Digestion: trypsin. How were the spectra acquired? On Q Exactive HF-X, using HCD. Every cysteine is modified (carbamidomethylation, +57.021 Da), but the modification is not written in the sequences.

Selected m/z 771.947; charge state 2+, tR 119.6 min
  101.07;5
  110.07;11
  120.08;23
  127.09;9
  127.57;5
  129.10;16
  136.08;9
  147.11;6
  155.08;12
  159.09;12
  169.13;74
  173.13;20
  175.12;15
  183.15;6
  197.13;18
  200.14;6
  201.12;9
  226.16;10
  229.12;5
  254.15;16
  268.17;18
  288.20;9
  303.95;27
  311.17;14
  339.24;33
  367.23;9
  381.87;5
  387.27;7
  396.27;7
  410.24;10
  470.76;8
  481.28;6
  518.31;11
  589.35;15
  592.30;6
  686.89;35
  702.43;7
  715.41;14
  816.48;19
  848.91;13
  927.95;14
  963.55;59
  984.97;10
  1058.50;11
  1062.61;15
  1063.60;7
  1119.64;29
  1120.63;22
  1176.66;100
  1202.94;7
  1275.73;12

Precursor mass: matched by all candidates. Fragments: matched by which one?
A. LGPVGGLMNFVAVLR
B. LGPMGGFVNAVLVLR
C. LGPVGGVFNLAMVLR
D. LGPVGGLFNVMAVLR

Option: C; peptide: LGPVGGVFNLAMVLR. Per candidate, the matched b and y ions number 12 for A, 7 for B, 17 for C and 13 for D.

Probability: 99%
Fragment annotation:
mz,ion
120.08,Imm-F
127.09,int(GP-28)
155.08,int(GP)
169.13,int(PV-28)
175.12,y1
197.13,int(PV)
254.15,int(GPV)
268.17,b3
288.20,y2
311.17,int(GPVG)
339.24,a4
367.23,b4
387.27,y3
410.24,int(PVGGV)
481.28,b6
518.31,y4
589.35,y5
686.89,y13^2
702.43,y6
715.41,y14^2
816.48,y7
963.55,y8
1062.61,y9
1119.64,y10
1176.66,y11
1275.73,y12